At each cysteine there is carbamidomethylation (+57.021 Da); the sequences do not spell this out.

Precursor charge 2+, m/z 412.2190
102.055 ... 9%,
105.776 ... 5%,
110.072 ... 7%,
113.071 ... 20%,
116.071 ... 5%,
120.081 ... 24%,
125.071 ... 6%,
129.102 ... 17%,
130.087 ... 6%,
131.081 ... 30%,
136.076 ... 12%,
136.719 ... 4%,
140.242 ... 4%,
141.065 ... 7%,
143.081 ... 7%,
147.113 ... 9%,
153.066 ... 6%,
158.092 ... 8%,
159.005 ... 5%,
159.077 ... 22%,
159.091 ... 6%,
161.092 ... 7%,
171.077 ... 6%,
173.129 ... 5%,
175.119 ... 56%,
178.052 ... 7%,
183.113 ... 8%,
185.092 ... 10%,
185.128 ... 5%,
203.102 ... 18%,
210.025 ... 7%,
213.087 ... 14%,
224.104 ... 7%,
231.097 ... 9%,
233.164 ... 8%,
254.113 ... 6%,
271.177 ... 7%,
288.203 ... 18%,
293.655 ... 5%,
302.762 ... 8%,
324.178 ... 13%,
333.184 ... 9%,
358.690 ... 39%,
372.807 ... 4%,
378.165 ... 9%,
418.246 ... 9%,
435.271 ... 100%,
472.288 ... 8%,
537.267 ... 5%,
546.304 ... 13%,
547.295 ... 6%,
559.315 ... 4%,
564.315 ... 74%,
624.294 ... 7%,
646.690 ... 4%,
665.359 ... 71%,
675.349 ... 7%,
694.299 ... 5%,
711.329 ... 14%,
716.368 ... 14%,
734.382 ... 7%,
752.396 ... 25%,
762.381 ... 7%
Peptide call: ASTEFLR (high)
Precursor error: -0.1 ppm
Share of listed intensity explained: 62%
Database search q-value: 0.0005
Measured neutral mass: 822.423 Da
What each peak is: imm(E) 102.055 | imm(F) 120.081 | a2 131.081 | b2-H2O 141.065 | y1-NH3 158.092 | b2 159.077 | y1 175.119 | TE-CO internal 203.102 | TE-H2O internal 213.087 | TE internal 231.097 | y2-NH3 271.177 | y2 288.203 | y5-H2O(2+) 324.178 | y5(2+) 333.184 | TEF internal 378.165 | y3-NH3 418.246 | y3 435.271 | y4-H2O 546.304 | y4 564.315 | y5 665.359 | y6-H2O 734.382 | y6 752.396

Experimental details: Species listed for the study: Mus musculus and Rattus norvegicus. Protease for the digest: trypsin.